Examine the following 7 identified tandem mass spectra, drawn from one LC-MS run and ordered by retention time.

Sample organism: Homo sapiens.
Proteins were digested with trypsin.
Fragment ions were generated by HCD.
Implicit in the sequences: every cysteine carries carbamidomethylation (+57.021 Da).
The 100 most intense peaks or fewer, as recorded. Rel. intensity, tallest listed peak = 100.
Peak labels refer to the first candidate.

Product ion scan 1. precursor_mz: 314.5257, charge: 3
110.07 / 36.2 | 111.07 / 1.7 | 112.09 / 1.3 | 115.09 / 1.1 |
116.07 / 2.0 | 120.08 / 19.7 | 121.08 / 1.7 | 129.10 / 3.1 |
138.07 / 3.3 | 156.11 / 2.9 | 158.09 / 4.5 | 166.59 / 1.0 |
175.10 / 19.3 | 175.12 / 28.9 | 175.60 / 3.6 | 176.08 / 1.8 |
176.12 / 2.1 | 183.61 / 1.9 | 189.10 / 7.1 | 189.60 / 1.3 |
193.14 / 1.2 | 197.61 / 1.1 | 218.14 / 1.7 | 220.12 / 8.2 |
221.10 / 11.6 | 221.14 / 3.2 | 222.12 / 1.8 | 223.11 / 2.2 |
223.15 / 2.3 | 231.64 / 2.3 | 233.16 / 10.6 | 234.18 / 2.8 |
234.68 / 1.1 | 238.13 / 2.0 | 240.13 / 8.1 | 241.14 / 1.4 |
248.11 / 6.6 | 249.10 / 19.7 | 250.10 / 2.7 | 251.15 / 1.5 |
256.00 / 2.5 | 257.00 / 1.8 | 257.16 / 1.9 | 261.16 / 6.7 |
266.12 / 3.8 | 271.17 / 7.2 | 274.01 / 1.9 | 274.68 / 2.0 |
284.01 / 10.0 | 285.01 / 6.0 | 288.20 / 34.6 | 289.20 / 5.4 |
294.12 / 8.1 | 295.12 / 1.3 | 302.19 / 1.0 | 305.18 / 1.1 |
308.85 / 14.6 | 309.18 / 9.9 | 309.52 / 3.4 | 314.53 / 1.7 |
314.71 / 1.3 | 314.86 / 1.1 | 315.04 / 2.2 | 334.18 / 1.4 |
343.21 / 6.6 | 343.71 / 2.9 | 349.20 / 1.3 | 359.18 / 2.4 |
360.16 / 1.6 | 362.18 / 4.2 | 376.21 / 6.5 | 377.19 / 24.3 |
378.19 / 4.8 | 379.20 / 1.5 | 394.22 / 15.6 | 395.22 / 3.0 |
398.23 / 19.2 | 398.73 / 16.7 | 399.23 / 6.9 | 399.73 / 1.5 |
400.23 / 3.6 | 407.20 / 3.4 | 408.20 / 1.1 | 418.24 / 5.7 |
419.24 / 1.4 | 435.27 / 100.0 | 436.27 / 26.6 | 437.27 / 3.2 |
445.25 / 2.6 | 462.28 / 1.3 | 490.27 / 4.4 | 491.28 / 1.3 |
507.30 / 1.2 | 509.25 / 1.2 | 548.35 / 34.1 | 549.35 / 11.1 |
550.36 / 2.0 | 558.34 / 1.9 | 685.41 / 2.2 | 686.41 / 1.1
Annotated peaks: 110.07 (Imm-H), 111.07 (Imm-H+i), 112.09 (Imm-R-17), 120.08 (b2-18^2), 158.09 (y1-17), 175.12 (y1), 176.12 (y1+i), 189.10 (b3-17^2), 189.60 (b3-17^2+i), 197.61 (b3^2), 218.14 (y3^2), 223.15 (internal HI-28), 233.16 (internal IF-28), 238.13 (internal QH-28), 240.13 (b2-17), 241.14 (b2-17+i), 251.15 (internal HI), 257.16 (b2), 261.16 (internal IF), 266.12 (internal QH), 271.17 (y2-17), 274.68 (y4^2), 288.20 (y2), 289.20 (y2+i), 308.85 (precursor-17^3), 309.18 (precursor-17^3+i), 309.52 (precursor-17^3+2i), 314.53 (precursor^3), 314.86 (precursor^3+i), 343.21 (y5^2), 343.71 (y5^2+i), 376.21 (b3-18), 377.19 (b3-17), 378.19 (b3-17+i), 394.22 (b3), 395.22 (b3+i), 418.24 (y3-17), 419.24 (y3-17+i), 435.27 (y3), 436.27 (y3+i), 437.27 (y3+2i), 490.27 (b4-17), 491.28 (b4-17+i), 507.30 (b4), 548.35 (y4), 549.35 (y4+i), 550.36 (y4+2i), 685.41 (y5), 686.41 (y5+i)
Candidate sequences: {"KQHIFLR": "confident"}

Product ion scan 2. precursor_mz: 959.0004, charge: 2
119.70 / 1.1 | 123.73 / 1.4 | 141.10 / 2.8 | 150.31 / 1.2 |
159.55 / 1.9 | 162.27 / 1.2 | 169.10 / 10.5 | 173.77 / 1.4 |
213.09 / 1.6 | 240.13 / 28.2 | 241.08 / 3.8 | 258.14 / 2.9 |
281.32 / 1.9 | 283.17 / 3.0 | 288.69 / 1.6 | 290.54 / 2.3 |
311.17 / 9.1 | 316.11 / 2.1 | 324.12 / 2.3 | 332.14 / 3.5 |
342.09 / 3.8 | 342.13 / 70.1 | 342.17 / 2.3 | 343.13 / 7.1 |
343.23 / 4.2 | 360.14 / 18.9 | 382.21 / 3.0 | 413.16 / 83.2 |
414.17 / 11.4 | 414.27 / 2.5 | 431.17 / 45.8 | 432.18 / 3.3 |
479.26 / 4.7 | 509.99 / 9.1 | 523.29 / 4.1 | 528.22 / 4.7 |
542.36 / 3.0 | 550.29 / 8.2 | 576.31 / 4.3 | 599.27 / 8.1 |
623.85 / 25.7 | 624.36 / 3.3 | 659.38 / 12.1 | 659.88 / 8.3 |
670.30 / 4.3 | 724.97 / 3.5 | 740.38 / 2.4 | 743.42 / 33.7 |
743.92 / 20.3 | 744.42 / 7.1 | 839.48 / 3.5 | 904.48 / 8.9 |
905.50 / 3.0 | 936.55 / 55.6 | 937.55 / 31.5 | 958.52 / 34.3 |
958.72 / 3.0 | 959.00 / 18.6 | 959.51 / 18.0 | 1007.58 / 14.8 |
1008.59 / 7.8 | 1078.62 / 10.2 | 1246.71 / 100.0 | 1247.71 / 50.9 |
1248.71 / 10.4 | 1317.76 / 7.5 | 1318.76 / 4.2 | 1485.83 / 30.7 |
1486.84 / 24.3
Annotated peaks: 141.10 (internal AP-28), 169.10 (internal AP), 240.13 (internal APA), 258.14 (internal EK), 311.17 (internal APAA), 343.23 (y3), 414.27 (y4), 479.26 (internal PAAPAA), 523.29 (internal PPAEK), 542.36 (y5), 623.85 (y13^2), 624.36 (y13^2+i), 659.38 (y14^2), 659.88 (y14^2+i), 743.42 (y16^2), 743.92 (y16^2+i), 744.42 (y16^2+2i), 936.55 (y9), 937.55 (y9+i), 959.00 (precursor^2), 959.51 (precursor^2+i), 1007.58 (y10), 1008.59 (y10+i), 1078.62 (y11), 1246.71 (y13), 1247.71 (y13+i), 1248.71 (y13+2i), 1317.76 (y14), 1318.76 (y14+i), 1485.83 (y16), 1486.84 (y16+i)
Candidate sequences: {"(carb)-SETAPAAPAAAPPAEKAPVK": "fairly confident"}

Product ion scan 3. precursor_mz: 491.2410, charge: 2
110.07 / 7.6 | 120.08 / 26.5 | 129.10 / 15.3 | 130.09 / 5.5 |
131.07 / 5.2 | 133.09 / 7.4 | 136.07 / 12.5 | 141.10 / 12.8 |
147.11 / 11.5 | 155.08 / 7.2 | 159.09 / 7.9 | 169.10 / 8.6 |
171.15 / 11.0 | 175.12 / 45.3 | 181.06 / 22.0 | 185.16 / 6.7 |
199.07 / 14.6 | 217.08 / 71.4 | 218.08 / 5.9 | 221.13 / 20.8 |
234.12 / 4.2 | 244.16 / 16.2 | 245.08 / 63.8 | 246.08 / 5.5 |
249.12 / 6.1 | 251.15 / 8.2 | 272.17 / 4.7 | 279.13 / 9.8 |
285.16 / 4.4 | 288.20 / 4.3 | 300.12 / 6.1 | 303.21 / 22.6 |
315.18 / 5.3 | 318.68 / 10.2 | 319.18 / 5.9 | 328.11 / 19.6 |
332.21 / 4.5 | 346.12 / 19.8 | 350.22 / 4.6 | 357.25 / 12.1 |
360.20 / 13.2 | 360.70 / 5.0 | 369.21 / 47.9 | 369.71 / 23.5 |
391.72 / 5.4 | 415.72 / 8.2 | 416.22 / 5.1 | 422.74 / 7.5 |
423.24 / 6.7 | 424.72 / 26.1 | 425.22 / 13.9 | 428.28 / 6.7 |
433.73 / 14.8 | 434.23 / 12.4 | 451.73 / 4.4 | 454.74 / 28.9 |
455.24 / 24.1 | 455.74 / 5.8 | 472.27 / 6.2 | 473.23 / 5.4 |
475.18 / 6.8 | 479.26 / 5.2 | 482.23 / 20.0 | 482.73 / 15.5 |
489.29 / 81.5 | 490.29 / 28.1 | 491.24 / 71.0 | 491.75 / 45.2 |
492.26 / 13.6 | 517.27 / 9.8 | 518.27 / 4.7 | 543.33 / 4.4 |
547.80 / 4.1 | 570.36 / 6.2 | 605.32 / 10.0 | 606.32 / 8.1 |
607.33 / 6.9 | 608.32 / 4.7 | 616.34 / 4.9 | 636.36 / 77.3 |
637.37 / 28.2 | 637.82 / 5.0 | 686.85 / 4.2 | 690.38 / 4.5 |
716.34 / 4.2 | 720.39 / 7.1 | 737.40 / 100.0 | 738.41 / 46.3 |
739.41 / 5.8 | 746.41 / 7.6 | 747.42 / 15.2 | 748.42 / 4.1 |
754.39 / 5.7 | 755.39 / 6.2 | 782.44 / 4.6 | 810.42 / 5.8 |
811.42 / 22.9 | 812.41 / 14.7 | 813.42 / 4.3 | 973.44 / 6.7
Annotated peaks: 120.08 (Imm-F), 159.09 (Imm-W), 175.12 (y1), 217.08 (a2), 218.08 (a2+i), 221.13 (internal TF-28), 245.08 (b2), 246.08 (b2+i), 249.12 (internal TF), 303.21 (y2), 315.18 (internal WK), 318.68 (y4^2), 319.18 (y4^2+i), 328.11 (b3-18), 346.12 (b3), 360.20 (y5-18^2), 360.70 (y5-18^2+i), 369.21 (y5^2), 369.71 (y5^2+i), 424.72 (y6-18^2), 425.22 (y6-18^2+i), 433.73 (y6^2), 434.23 (y6^2+i), 472.27 (y3-17), 475.18 (b4-18), 482.23 (precursor-18^2), 482.73 (precursor-18^2+i), 489.29 (y3), 490.29 (y3+i), 491.24 (precursor^2), 636.36 (y4), 637.37 (y4+i), 737.40 (y5), 738.41 (y5+i), 739.41 (y5+2i)
Candidate sequences: {"DETFWKR": "confident"}

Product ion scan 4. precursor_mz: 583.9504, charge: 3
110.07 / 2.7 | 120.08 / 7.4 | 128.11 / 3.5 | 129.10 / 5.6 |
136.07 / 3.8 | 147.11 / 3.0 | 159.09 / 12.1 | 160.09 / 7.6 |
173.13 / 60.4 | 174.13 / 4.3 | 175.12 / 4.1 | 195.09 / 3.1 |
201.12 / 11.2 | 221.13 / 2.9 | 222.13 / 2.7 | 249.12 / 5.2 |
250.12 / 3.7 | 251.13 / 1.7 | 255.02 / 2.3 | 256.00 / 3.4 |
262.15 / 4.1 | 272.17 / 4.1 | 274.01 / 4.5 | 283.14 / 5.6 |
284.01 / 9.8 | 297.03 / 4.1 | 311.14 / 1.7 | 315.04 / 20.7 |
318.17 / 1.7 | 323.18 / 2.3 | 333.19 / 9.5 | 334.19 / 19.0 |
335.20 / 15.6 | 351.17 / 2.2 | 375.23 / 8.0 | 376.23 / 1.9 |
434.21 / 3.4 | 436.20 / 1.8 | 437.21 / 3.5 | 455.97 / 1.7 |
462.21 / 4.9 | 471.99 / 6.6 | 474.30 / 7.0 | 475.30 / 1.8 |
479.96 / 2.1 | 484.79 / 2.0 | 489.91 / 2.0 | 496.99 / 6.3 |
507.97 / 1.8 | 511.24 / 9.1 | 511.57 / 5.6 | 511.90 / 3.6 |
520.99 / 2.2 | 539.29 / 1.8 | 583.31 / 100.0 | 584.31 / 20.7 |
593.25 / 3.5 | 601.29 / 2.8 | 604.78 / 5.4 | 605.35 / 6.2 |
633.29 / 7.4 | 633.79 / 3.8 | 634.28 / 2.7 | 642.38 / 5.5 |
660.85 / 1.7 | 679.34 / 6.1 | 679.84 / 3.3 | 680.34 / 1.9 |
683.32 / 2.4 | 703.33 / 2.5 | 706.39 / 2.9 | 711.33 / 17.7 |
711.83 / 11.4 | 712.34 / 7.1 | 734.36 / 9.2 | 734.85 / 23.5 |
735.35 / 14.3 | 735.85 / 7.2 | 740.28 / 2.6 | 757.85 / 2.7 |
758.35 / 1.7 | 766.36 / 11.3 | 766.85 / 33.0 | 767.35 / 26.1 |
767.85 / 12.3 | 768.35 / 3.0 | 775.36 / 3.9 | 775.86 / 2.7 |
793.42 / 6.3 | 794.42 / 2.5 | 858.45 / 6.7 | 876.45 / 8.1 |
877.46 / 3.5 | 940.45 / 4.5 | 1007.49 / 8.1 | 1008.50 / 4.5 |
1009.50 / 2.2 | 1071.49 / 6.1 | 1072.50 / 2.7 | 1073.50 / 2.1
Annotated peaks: 110.07 (Imm-H), 173.13 (a2), 174.13 (a2+i), 175.12 (y1), 195.09 (internal GH), 201.12 (b2), 262.15 (y2), 351.17 (internal GVGH), 375.23 (y3), 376.23 (y3+i), 474.30 (y4), 475.30 (y4+i), 601.29 (y11-64^2), 604.78 (y10^2), 633.29 (y11^2), 633.79 (y11^2+i), 679.34 (y13-64^2), 679.84 (y13-64^2+i), 680.34 (y13-64^2+2i), 706.39 (y6), 711.33 (y13^2), 711.83 (y13^2+i), 712.34 (y13^2+2i), 766.36 (y14-18^2), 766.85 (y14-17^2), 767.35 (y14-17^2+i), 767.85 (y14-17^2+2i), 768.35 (y14-17^2+3i), 775.36 (y14^2), 775.86 (y14^2+i), 793.42 (y7), 794.42 (y7+i), 876.45 (y8-64), 877.46 (y8-64+i), 940.45 (y8), 1007.49 (y9-64), 1008.50 (y9-64+i), 1009.50 (y9-64+2i), 1071.49 (y9), 1072.50 (y9+i), 1073.50 (y9+2i)
Candidate sequences: {"SIQGVGHMM(ox)STMVLSR": "fairly confident", "SIQGVGHM(ox)MSTMVLSR": "doubtful"}

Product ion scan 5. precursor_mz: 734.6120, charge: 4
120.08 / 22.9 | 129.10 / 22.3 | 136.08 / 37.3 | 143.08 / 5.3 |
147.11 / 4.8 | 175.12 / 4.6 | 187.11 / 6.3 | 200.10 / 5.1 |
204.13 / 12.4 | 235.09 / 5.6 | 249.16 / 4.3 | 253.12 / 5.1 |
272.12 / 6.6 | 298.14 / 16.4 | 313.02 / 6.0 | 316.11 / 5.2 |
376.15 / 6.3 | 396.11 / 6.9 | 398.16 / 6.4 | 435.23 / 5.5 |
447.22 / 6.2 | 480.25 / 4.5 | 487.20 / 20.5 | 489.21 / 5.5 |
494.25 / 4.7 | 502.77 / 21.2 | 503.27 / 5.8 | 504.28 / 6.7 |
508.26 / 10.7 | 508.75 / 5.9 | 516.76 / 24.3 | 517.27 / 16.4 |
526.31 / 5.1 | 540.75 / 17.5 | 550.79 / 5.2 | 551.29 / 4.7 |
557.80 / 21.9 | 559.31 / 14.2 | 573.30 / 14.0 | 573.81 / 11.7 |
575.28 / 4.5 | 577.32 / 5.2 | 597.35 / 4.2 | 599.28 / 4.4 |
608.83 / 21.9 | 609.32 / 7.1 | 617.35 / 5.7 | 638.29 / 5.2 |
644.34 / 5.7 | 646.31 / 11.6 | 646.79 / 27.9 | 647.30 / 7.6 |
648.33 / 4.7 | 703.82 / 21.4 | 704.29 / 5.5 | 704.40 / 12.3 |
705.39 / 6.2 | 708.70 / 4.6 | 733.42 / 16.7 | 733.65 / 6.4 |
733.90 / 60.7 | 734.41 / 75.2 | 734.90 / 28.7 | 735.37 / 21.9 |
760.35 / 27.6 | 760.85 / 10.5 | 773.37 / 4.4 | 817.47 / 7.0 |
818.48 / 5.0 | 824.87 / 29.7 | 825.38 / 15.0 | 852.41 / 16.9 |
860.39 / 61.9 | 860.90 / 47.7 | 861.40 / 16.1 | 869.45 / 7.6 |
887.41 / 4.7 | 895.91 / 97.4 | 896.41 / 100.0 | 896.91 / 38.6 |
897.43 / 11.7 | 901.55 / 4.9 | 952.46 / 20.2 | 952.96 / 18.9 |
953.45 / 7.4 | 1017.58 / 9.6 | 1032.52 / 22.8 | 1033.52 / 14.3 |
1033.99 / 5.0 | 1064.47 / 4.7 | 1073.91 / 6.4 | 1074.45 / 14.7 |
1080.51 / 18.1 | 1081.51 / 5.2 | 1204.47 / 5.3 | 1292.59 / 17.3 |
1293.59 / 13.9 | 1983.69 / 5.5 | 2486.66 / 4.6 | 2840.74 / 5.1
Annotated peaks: 120.08 (Imm-F), 129.10 (y1-18), 136.08 (Imm-Y), 143.08 (internal AA), 147.11 (y1), 187.11 (y2-17), 200.10 (internal AQ), 204.13 (y2), 272.12 (internal AAE), 376.15 (internal PDY), 435.23 (b8^2), 447.22 (y4), 508.26 (b9-17^2), 508.75 (b9-17^2+i), 516.76 (b9^2), 517.27 (b9^2+i), 526.31 (b4), 540.75 (y9^2), 573.30 (b10^2), 575.28 (y5), 597.35 (b5), 608.83 (b11^2), 609.32 (b11^2+i), 638.29 (y11-17^2), 644.34 (b12^2), 646.31 (y6), 646.79 (y11^2), 647.30 (y11^2+i), 703.82 (y12^2), 760.35 (y13^2), 760.85 (y13^2+i), 824.87 (y14^2), 825.38 (y14^2+i), 860.39 (y15^2), 860.90 (y15^2+i), 861.40 (y15^2+2i), 869.45 (b8), 887.41 (y24^3), 895.91 (y16^2), 896.41 (y16^2+i), 896.91 (y16^2+2i), 952.46 (y17^2), 952.96 (y17^2+i), 1032.52 (b9), 1033.99 (y18^2), 1080.51 (y9), 1081.51 (y9+i), 1292.59 (y11), 1293.59 (y11+i)
Candidate sequences: {"FKHLATGNYLAAELNPDYRDAQNEGK": "confident"}

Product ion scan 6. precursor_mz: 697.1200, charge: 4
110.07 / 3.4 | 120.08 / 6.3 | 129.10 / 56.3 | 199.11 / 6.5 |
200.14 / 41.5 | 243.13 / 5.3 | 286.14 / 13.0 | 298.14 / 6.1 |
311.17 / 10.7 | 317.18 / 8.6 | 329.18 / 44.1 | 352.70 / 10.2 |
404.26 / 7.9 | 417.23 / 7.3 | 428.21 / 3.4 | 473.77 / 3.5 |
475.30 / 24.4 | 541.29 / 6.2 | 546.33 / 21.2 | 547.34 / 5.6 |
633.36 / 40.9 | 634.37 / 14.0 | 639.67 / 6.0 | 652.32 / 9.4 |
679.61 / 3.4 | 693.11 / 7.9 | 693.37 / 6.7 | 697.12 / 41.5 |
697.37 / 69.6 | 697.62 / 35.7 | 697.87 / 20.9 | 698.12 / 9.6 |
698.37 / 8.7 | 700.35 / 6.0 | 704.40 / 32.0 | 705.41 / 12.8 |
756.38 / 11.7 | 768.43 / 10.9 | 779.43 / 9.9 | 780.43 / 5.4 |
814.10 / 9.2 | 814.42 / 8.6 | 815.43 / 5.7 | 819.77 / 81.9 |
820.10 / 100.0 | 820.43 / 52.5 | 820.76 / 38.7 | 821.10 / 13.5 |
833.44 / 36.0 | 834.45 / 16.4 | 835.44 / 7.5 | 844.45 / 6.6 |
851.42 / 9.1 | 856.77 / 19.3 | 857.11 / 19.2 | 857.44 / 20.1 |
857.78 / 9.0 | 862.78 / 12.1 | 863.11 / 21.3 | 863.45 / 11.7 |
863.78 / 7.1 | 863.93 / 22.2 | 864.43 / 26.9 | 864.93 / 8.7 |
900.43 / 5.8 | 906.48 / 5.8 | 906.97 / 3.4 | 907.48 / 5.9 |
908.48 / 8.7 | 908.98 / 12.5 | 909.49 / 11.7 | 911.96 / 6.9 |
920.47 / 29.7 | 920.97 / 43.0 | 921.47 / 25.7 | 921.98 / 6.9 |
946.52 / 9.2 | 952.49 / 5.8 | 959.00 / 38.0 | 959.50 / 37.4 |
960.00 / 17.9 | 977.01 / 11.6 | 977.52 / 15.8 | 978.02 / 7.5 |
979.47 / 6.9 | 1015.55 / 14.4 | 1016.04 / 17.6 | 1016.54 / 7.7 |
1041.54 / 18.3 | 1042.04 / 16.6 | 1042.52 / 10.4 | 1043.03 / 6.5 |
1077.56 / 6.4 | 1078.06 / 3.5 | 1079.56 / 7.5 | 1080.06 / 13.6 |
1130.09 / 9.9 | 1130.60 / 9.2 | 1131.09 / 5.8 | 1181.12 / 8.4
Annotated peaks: 129.10 (y1-18), 199.11 (internal PT), 200.14 (b2), 243.13 (internal LE), 311.17 (b3-18), 317.18 (y6^2), 329.18 (b3), 352.70 (y7^2), 404.26 (y3), 417.23 (y8^2), 428.21 (internal PTTQ), 473.77 (y9^2), 475.30 (y4), 546.33 (y5), 547.34 (y5+i), 633.36 (y6), 634.37 (y6+i), 639.67 (y17^3), 697.12 (precursor^4), 697.37 (precursor^4+i), 697.62 (precursor^4+2i), 697.87 (precursor^4+3i), 704.40 (y7), 705.41 (y7+i), 756.38 (b7), 779.43 (y14^2), 819.77 (y22^3), 820.10 (y22^3+i), 820.43 (y22^3+2i), 820.76 (y22^3+3i), 833.44 (y8), 834.45 (y8+i), 835.44 (y8+2i), 862.78 (y23^3), 863.11 (y23^3+i), 863.93 (b15^2), 864.43 (b15^2+i), 864.93 (b15^2+2i), 908.48 (y16^2), 908.98 (y16^2+i), 909.49 (y16^2+2i), 911.96 (b16-17^2), 920.47 (b16^2), 920.97 (b16^2+i), 921.47 (b16^2+2i), 921.98 (b16^2+3i), 946.52 (y9), 959.00 (y17^2), 959.50 (y17^2+i), 960.00 (y17^2+2i), 977.01 (b17^2), 977.52 (b17^2+i), 978.02 (b17^2+2i), 1015.55 (y18^2), 1016.04 (y18^2+i), 1016.54 (y18^2+2i), 1041.54 (b18^2), 1042.04 (b18^2+i), 1079.56 (y19^2), 1080.06 (y19^2+i), 1130.09 (y20^2), 1130.60 (y20^2+i), 1131.09 (y20^2+2i)
Candidate sequences: {"AKEPTTQITEEVRDQLLEASAATRK": "confident"}

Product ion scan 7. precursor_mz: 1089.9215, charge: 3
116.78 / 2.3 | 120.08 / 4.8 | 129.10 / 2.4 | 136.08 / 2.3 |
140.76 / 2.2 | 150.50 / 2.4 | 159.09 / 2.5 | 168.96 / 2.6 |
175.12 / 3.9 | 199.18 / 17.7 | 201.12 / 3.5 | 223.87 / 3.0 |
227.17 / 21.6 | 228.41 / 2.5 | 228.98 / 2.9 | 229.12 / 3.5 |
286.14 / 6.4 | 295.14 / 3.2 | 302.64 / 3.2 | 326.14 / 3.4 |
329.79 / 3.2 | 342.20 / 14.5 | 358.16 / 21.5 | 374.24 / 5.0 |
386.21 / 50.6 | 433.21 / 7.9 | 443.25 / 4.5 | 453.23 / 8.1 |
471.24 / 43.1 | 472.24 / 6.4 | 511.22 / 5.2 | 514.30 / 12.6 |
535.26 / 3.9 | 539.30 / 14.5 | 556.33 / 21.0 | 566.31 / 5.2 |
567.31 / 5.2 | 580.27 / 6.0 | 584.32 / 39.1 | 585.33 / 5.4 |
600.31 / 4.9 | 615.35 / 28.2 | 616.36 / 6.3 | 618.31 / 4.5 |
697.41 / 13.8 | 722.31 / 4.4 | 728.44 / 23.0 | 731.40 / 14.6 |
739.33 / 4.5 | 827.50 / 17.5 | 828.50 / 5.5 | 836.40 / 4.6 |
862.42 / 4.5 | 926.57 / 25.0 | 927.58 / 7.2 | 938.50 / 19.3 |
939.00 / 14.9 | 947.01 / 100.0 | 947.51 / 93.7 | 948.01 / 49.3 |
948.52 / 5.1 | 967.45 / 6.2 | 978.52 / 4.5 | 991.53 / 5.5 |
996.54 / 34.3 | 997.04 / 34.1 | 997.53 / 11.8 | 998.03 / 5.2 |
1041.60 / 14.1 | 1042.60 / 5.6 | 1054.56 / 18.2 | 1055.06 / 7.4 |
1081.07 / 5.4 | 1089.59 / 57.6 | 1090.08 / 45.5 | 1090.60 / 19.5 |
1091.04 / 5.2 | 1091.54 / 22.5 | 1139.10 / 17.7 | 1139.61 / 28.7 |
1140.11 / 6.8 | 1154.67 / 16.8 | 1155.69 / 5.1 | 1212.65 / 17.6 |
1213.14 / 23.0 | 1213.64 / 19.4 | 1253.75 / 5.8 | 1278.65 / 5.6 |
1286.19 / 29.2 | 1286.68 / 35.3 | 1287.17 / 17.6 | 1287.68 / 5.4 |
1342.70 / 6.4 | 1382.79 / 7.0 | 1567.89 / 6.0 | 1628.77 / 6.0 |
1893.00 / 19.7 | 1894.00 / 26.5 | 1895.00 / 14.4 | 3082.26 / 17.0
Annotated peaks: 120.08 (Imm-F), 175.12 (y1), 199.18 (a2), 201.12 (internal DL-28), 227.17 (b2), 229.12 (internal DL), 286.14 (internal VAD), 295.14 (internal FF), 342.20 (internal DLI), 358.16 (internal LED), 374.24 (internal LIF), 386.21 (y3), 433.21 (internal FVAD), 443.25 (a4), 453.23 (b4-18), 471.24 (b4), 472.24 (b4+i), 511.22 (internal PNNGQ), 514.30 (y4), 556.33 (a5), 566.31 (b5-18), 584.32 (b5), 615.35 (y5), 616.36 (y5+i), 697.41 (b6), 728.44 (y6), 827.50 (y7), 828.50 (y7+i), 926.57 (y8), 927.58 (y8+i), 938.50 (y17-17^2), 939.00 (y17-17^2+i), 947.01 (y17^2), 947.51 (y17^2+i), 948.01 (y17^2+2i), 991.53 (b8), 996.54 (y18^2), 997.04 (y18^2+i), 997.53 (y18^2+2i), 998.03 (y18^2+3i), 1041.60 (y9), 1042.60 (y9+i), 1081.07 (y20-17^2), 1139.10 (y21^2), 1139.61 (y21^2+i), 1140.11 (y21^2+2i), 1154.67 (y10), 1155.69 (y10+i), 1212.65 (y22^2), 1213.14 (y22^2+i), 1213.64 (y22^2+2i), 1253.75 (y11), 1286.19 (y23^2), 1286.68 (y23^2+i), 1342.70 (y24^2), 1382.79 (y12), 1567.89 (y14), 1893.00 (y17), 1894.00 (y17+i), 1895.00 (y17+2i)
Candidate sequences: {"LLEDLIFFVADVPNNGQEVLDVVITKPNR": "confident"}